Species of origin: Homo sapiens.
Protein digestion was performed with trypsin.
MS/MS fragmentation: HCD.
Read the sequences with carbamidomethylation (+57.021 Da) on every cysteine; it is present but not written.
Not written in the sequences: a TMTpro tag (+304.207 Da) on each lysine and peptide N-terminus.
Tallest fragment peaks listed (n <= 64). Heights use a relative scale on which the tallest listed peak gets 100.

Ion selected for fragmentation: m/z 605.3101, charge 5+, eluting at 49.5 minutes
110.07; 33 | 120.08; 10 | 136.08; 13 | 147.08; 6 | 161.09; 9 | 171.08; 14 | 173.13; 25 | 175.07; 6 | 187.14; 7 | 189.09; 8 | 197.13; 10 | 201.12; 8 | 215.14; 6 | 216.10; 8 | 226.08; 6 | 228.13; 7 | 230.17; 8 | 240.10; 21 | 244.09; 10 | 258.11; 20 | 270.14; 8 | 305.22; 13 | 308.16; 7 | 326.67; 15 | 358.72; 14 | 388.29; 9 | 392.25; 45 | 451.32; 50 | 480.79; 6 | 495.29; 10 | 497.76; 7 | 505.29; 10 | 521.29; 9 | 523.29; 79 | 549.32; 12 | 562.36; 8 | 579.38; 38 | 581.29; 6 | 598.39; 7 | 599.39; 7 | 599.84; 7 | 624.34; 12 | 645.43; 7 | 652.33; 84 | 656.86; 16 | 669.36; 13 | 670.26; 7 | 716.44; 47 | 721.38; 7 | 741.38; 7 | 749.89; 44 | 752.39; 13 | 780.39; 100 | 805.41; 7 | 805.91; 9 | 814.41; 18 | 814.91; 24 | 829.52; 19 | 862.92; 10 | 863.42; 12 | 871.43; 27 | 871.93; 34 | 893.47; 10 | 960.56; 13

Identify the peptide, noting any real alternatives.
1. SMEQLTSSLNEGENTHMIHQK (0.99)

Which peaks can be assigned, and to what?
H immonium (110.07), internal SS-CO (147.08), internal TS-CO (161.09), internal TS-H2O (171.08), internal SL-CO (173.13), internal SS (175.07), internal LT-CO (187.14), internal TS (189.09), internal LT-H2O (197.13), internal SL (201.12), internal LT (215.14), internal NT (216.10), internal NE-H2O (226.08), internal LN (228.13), internal EQ-H2O (240.10), internal NE (244.09), internal EQ (258.11), whole tag (305.22), y3(2+) (358.72), b1 (392.25), y1 (451.32), y5(2+) (480.79), a2 (495.29), b2 (523.29), y6(2+) (549.32), y2 (579.38), y12(3+) (581.29), y7(2+) (599.84), a3 (624.34), b3 (652.33), y8(2+) (656.86), y3 (716.44), y9(2+) (721.38), y10-NH3(2+) (741.38), y10(2+) (749.89), a4 (752.39), b4 (780.39), y11-H2O(2+) (805.41), y11-NH3(2+) (805.91), y11(2+) (814.41), y11(2+) iso1 (814.91), y4 (829.52), y12-NH3(2+) (862.92), y12-NH3(2+) iso1 (863.42), y12(2+) (871.43), y12(2+) iso1 (871.93), b5 (893.47), y5 (960.56)

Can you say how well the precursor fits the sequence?
The m/z calculates to 605.3102, so the error is -0.1 ppm.

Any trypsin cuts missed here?
None.

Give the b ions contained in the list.
b1, b2, b3, b4 and b5.

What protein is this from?
Elongation factor-like GTPase 1 (EFL1, Q7Z2Z2), residues 775 to 795.